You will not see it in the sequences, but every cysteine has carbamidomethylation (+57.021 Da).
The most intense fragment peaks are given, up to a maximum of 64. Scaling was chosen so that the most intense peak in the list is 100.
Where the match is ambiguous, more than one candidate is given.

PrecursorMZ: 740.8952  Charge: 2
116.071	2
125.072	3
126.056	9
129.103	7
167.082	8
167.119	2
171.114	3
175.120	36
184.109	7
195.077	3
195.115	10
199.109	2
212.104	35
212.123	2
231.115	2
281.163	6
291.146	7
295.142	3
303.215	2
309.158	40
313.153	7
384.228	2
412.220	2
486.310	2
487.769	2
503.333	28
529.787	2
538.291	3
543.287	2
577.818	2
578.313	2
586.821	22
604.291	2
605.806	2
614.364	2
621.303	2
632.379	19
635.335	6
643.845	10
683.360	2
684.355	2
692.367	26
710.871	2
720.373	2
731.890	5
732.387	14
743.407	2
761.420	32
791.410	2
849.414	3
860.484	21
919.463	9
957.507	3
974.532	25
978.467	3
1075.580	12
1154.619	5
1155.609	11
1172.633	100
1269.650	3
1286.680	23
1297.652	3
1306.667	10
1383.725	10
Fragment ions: y(1) at 175.120; y(2) at 303.215; y(4) at 503.333; y(5) at 632.379; y(6) at 761.420; y(7) at 860.484; y(8) at 974.532; y(8) 2+ at 487.769; y(9) at 1075.580; y(9) 2+ at 538.291; y(10) at 1172.633; y(10) 2+ at 586.821; y(11) at 1286.680; y(11) 2+ at 643.845; y(12) at 1383.725; y(12) 2+ at 692.367; b(2) at 195.115; b(3) at 309.158; b(6) at 621.303; b(7) at 720.373; b(8) at 849.414; b(9) at 978.467; b(12) at 1306.667; y(4)-NH3 at 486.310; y(5)-H2O at 614.364; y(6)-H2O at 743.407; y(8)-NH3 at 957.507; y(9)-NH3 2+ at 529.787; y(10)-H2O at 1154.619; y(10)-NH3 at 1155.609; y(10)-H2O 2+ at 577.818; y(10)-NH3 2+ at 578.313; y(11)-NH3 at 1269.650; y(11)-NH3 2+ at 635.335; y(12)-H2O 2+ at 683.360; b(3)-H2O at 291.146; a(2) at 167.119; a(3) at 281.163; parent-H2O 2+ at 731.890; parent-NH3 2+ at 732.387; int(PT-CO) at 171.114; int(PN-CO) at 184.109; int(PT) at 199.109; int(PN) at 212.104; int(NPT-H2O) at 295.142; int(NPT) at 313.153; int(PTNV) at 412.220
Interpretation: PPNPTNVEESLKR
ID confidence: confident
Mods: none | Chemical formula: C63H105N19O22 | Calculated monoisotopic mass: 1479.7682 Da | Precursor error: +5.2 ppm | Matched intensity: 90% | Cleavages seen: 11 of 12 | Observed mass: 1479.776 Da

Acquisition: The sample material stems from Homo sapiens. Dissociation method: HCD.